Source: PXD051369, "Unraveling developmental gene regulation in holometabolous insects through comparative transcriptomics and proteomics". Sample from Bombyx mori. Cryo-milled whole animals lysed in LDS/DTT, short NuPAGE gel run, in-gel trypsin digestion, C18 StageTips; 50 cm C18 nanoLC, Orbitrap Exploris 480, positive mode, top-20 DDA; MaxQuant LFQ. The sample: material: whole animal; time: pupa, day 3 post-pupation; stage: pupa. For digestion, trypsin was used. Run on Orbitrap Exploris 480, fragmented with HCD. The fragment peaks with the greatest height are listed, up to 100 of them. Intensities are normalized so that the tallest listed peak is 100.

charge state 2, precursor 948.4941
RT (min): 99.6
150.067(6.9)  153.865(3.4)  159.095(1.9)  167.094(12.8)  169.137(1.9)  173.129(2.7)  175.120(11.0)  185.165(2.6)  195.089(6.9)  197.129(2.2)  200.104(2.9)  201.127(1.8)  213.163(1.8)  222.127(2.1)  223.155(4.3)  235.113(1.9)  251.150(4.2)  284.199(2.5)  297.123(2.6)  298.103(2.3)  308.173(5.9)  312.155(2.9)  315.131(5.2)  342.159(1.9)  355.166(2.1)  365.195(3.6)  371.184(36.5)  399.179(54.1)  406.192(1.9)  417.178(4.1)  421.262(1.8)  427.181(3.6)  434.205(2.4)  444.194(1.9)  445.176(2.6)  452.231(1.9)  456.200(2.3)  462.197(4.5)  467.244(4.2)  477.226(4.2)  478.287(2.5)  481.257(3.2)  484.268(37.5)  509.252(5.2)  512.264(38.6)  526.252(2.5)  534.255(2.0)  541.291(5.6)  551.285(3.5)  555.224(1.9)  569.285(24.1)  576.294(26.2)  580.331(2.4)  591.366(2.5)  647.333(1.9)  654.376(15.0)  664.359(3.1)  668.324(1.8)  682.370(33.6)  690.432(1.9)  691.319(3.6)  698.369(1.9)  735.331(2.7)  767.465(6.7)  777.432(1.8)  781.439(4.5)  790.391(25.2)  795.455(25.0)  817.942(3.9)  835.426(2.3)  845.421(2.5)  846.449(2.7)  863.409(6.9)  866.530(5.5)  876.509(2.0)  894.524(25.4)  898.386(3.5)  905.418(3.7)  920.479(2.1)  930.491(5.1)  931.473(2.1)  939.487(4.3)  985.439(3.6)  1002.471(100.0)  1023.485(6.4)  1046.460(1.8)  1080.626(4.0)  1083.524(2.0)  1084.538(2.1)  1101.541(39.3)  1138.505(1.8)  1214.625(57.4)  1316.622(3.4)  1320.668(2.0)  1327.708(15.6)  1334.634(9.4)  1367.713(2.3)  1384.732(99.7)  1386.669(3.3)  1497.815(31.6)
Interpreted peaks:
167.094 int GH-CO
175.120 y1
195.089 int GH
197.129 int VP
223.155 int HI-CO
251.150 int HI
284.199 int IGI
308.173 int GHI
312.155 int VPD
342.159 int FGH
365.195 int GHIG
371.184 a4
399.179 b4
406.192 y3
427.181 int PDVD
477.226 y4
484.268 a5
512.264 b5
526.252 int PDVDV
541.291 a6
569.285 b6
576.294 y5
654.376 a7
664.359 y12++
682.370 b7
691.319 y6
790.391 y7
795.455 b8
817.942 y15++
846.449 y16++
866.530 a9
876.509 b9-H2O
894.524 b9
905.418 y8
939.487 parent-H2O++
985.439 y9-NH3
1002.471 y9
1083.524 y10-H2O
1101.541 y10
1214.625 y11
1327.708 y12
1367.713 y13-NH3
1384.732 y13
1497.815 y14
Ranking: {"GFGHIGILVPDVDVAC[Carbamidomethyl]AR": 0.99}
PTMs: carbamidomethylation on C16
Elemental formula: C84H134N24O24S
Theoretical neutral mass: 1894.9724 Da
Precursor error: +0.7 ppm
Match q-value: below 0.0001
From protein: Lactoylglutathione lyase (101743580, A0A8R2ANI6)
Protein positions: 117-134
Organism: Bombyx mori
Observed mass: 1894.974 Da
Stretches of unproven order: G1-F2, C16-A17
Probably mixed in: QADFVPVDPEDMYVAAK (2+, m/z 947.95): b2 200.104, b3 315.131, b4 462.197, y9 1023.485, y12 1334.634